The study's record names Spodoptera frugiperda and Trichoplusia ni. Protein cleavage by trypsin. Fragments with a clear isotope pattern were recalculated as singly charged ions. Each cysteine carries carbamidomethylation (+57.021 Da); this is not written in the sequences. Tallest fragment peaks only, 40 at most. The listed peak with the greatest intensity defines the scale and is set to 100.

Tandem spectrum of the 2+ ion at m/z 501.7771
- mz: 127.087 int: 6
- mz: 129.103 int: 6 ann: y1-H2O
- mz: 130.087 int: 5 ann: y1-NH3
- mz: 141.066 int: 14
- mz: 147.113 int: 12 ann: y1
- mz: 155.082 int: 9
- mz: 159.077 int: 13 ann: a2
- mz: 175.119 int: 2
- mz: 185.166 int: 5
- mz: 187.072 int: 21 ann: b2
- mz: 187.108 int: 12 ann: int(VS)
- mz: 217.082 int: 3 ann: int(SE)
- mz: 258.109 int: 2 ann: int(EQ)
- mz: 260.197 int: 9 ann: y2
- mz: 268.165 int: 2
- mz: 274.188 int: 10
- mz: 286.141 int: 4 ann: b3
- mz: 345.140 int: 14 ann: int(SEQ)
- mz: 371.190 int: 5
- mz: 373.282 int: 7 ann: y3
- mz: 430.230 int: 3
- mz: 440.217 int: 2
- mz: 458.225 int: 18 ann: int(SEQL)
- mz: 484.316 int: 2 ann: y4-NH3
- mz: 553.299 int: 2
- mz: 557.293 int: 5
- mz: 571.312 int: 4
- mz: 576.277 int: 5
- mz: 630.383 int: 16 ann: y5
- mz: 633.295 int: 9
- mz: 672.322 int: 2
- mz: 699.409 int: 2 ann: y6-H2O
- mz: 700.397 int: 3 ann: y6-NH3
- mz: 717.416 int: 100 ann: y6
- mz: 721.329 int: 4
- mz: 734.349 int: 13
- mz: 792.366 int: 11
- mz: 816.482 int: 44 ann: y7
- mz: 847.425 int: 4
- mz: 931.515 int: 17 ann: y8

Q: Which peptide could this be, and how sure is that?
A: ADVSEQLIK - near certain, 99%

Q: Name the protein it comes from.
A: Uncharacterized protein LOC113498982 isoform X1 (LOC113498982, A0A7E5W497, Trichoplusia ni), residues 1015 to 1023.